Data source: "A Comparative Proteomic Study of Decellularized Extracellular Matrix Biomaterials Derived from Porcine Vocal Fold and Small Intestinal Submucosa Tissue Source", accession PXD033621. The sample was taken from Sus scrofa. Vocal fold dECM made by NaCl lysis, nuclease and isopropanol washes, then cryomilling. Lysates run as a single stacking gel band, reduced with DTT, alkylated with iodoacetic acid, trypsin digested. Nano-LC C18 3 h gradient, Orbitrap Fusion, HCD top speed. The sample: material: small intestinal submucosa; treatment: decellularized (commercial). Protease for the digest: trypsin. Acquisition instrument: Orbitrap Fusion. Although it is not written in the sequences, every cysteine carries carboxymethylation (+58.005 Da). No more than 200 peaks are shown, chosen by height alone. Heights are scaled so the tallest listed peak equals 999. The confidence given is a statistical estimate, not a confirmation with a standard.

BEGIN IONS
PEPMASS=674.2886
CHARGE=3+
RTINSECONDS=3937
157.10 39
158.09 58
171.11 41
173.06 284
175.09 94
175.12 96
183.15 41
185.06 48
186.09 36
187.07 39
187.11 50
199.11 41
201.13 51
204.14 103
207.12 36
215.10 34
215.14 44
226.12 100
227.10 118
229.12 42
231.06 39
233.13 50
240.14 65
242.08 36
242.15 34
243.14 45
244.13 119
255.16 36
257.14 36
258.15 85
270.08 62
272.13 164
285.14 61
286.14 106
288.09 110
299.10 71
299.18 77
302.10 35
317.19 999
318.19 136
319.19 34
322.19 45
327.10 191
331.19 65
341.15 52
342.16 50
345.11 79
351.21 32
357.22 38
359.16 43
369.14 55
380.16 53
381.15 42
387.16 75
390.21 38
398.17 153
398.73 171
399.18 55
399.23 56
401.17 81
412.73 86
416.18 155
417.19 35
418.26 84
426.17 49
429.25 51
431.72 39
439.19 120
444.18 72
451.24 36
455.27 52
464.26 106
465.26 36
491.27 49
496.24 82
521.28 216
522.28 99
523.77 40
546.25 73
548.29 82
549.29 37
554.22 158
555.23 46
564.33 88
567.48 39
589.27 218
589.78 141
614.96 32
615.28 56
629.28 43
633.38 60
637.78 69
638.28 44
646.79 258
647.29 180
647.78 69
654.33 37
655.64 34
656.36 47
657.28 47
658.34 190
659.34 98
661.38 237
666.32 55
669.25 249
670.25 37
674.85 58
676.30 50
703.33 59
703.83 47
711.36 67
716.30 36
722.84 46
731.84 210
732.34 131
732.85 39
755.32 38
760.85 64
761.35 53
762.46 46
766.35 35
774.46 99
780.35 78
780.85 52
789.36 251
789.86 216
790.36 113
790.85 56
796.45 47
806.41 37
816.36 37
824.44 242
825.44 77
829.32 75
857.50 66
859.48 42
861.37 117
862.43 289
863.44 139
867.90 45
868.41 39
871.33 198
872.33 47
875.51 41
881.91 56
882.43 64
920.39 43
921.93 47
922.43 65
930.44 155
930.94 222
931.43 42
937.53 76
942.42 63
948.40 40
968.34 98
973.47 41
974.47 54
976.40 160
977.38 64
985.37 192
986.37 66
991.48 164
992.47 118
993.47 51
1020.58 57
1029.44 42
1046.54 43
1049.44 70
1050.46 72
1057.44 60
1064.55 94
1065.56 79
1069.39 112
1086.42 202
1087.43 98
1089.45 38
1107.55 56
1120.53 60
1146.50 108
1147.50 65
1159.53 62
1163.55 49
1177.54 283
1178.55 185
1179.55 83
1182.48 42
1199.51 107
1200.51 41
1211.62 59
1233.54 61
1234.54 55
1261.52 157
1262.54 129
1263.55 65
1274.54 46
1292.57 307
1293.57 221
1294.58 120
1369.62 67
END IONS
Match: GDDGVDGLDGEEGFHGFP(ox)GK
Confidence in the match: high
Alternatives: none
Mods: oxidation on P18; Elemental formula: C86H121N23O34; Calculated mass: 2019.8446 Da; Matched intensity: 45%; Bonds covered: 16 of 19; Residues the ladder does not order: G1-D2, G13-F14, G19-K20
Fragment annotation: [(317.19, "y3"), (1292.57, "y12"), (862.43, "y8"), (173.06, "b2"), (1177.54, "y11"), (646.79, "y12^2+"), (789.36, "y15^2+"), (1293.57, "y12 M+1"), (589.27, "y11^2+"), (789.86, "y15^2+ M+1"), (521.28, "y5"), (731.84, "y14^2+"), (327.10, "b4-H2O"), (658.34, "y6"), (1178.55, "y11 M+1"), (647.29, "y12^2+ M+1"), (991.48, "y9"), (272.13, "internal-DGV"), (416.18, "a5"), (589.78, "y11^2+ M+1"), (863.44, "y8 M+1"), (318.19, "y3 M+1"), (732.34, "y14^2+ M+1"), (790.36, "y15^2+ M+2"), (288.09, "b3"), (286.14, "internal-DGL"), (464.26, "y4"), (204.14, "y2"), (522.28, "y5 M+1"), (659.34, "y6 M+1"), (1179.55, "y11 M+2"), (496.24, "y9^2+"), (401.17, "internal-DGLD"), (345.11, "b4"), (780.35, "y15-H2O^2+"), (299.18, "y3-H2O"), (387.16, "internal-DDGV"), (444.18, "b5"), (637.78, "y12-H2O^2+"), (1159.53, "y11-H2O"), (270.08, "b3-H2O"), (285.14, "internal-FH"), (1120.53, "y10"), (703.33, "y13^2+"), (399.18, "internal-GFHG"), (780.85, "y15-H2O^2+ M+1"), (201.13, "internal-LD-CO"), (187.11, "y2-NH3"), (342.16, "internal-GFH"), (426.17, "b5-H2O"), (703.83, "y13^2+ M+1"), (722.84, "y14-H2O^2+"), (638.28, "y12-H2O^2+ M+1"), (229.12, "internal-LD"), (171.11, "internal-GL"), (973.47, "y9-H2O"), (187.07, "internal-GE"), (231.06, "internal-DD"), (431.72, "y8^2+"), (157.10, "internal-GV"), (465.26, "y4 M+1"), (257.14, "internal-FH-CO"), (417.19, "a5 M+1"), (319.19, "y3 M+2"), (215.10, "internal-VD")]